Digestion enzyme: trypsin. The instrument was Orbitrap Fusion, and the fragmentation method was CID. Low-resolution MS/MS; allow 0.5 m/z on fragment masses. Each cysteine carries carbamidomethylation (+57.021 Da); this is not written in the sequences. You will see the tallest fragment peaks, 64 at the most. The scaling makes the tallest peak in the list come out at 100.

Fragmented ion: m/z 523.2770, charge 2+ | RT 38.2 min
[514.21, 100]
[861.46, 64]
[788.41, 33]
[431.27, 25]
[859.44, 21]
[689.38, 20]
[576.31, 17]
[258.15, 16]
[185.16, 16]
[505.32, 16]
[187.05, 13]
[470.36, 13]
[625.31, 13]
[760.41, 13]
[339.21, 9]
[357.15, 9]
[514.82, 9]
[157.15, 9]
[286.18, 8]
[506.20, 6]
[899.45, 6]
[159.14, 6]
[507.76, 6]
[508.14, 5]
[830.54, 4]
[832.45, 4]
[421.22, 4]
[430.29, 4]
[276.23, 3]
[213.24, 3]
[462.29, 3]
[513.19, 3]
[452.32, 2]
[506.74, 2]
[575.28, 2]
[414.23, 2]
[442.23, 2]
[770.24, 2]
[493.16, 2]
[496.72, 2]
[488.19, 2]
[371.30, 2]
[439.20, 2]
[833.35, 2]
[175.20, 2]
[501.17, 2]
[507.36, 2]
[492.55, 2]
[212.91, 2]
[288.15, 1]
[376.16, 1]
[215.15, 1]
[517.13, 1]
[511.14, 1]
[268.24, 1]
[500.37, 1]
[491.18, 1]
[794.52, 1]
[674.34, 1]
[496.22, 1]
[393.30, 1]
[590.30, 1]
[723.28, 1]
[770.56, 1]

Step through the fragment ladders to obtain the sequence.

Precursor m/z 523.2770 at 2+ works out to 1044.539 Da neutral mass.

Start at 19.018 (water plus a proton) and follow the y series from the C-terminus:
y2 276.23: +257.21 = a gap that fits A + W, or C(+57.02) + P, or E + K/Q, or R + T (order open)
y ion 462.29: +186.06 = a gap that fits W, or A + D, or E + G, or S + V (order open)
y ion 576.31: +114.02 = N
y ion 689.38: +113.07 = L/I
y ion 760.41: +71.03 = A
y ion 861.46: +101.05 = T
Last y -> MH+ (whole peptide): 184.09 = a gap that fits A + L/I, or P + S (order open)

b ions, from the N-terminus, starting at a proton (1.007):
b2 185.16: +184.15 = a gap that fits A + L/I, or P + S (order open)
b3 286.18: +101.02 = T
b4 357.15: +70.97 = A
b5 470.36: +113.21 = L/I
b ion 899.45: +429.09 = an unassigned stretch
The last b ion falls 128.09 short of MH+ minus water, which corresponds to K/Q

Joining the ladders at b 899.45 and y 276.23: 129.13 = E

The steps fix (184.15 Da)TALN(186.06 Da)E(K/Q), where a mass stands for residues that they leave open. Mass does not tell L from I, so L stands for either.

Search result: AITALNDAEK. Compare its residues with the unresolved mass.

184.15 = AI (calculated 184.121)
186.06 = DA (calculated 186.064)
Calculated mass 1044.545 Da; observed 1044.539 Da.

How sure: 99%
Fragment ions: precursor-H2O^2 514.21, y(8) 861.46, y(8)^2 431.27, y(6) 689.38, y(5) 576.31, a(3) or y(2)-H2O 258.15, b(2) 185.16, b(5) 470.36, y(7) 760.41, b(4)-H2O 339.21, b(4) 357.15, a(2) 157.15, b(3) 286.18, b(9) 899.45, y(2) 276.23, y(4) 462.29, b(5)-H2O 452.32